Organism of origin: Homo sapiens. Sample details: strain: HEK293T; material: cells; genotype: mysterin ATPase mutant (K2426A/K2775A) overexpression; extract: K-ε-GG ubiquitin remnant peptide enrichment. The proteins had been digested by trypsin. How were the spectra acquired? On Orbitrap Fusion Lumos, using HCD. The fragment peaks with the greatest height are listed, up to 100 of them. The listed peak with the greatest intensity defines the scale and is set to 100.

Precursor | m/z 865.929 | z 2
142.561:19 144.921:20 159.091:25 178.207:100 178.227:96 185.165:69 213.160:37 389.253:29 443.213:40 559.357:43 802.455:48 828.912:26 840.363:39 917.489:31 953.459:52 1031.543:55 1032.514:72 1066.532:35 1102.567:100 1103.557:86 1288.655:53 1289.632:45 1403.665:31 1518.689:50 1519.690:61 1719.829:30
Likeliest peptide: IVDDWANDGWGLK[GG]K
Probability correct: 0.95
Monoisotopic mass: 1729.8424 Da | Intensity explained: 52% | Bond coverage: 9 of 13 | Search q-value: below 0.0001 | Measured neutral mass: 1729.843 Da | Order not shown by the fragments: I1-V2, G9-W10, G11-L12, K13-K14
Identified fragments:
* 389.253 = y2
* 559.357 = y4
* 802.455 = y6
* 917.489 = y7
* 1031.543 = y8
* 1102.567 = y9
* 1288.655 = y10
* 1403.665 = y11
* 1518.689 = y12
* 213.160 = b2
* 443.213 = b4
* 185.165 = a2
* 159.091 = immonium W
* 1519.690 = y12 iso1